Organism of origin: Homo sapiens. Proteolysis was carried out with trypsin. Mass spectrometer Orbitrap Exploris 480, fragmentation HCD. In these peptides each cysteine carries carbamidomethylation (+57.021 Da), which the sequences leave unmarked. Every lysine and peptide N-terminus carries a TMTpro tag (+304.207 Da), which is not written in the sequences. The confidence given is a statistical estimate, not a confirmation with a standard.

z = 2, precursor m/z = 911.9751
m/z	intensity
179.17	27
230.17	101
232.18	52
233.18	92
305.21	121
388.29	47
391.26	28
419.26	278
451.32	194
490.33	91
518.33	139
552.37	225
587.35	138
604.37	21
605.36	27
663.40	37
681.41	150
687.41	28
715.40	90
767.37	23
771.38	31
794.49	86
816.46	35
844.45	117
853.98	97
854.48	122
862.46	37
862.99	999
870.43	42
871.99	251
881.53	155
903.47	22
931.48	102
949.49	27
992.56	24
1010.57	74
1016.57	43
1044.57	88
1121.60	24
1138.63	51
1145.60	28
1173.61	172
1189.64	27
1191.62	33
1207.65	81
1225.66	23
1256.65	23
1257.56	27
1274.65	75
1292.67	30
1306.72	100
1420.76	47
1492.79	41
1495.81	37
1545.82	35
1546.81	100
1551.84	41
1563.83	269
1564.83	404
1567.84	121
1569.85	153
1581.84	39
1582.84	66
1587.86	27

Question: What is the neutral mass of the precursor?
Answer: (m/z − 1.00728) × 2 = 1821.936 Da.

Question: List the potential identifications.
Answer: NVS(+79.97)QESLETK
ID confidence: 99%

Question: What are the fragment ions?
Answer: y1 +K at 451.32 | y2 +T at 552.37 | y3 +E at 681.41 | y4 +L at 794.49 | y5 +S at 881.53 | y6 +E at 1010.57 | y7 +Q at 1138.63 | b1 +N at 419.26 | b2 +V at 518.33 | y3-H2O at 663.40 | y6-H2O at 992.56 | y7-NH3 at 1121.60 | y8-H3PO4 at 1207.65 | y9-H3PO4 at 1306.72 | b3-H3PO4 at 587.35 | b4-H3PO4 at 715.40 | b5-H3PO4 at 844.45 | b6-H3PO4 at 931.48 | b7-H3PO4 at 1044.57 | b8-H3PO4 at 1173.61 | b9-H3PO4 at 1274.65 | a1 at 391.26 | a2 at 490.33 | precursor-H3PO4^2 at 862.99 | precursor-NH3^2 at 903.47 | tag ion at 305.21

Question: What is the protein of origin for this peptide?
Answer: Telomere-associated protein RIF1 (RIF1, Q5UIP0), residues 1871 to 1880.

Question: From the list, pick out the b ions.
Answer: b1 and b2.

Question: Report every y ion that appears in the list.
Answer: y1, y2, y3, y4, y5, y6 and y7.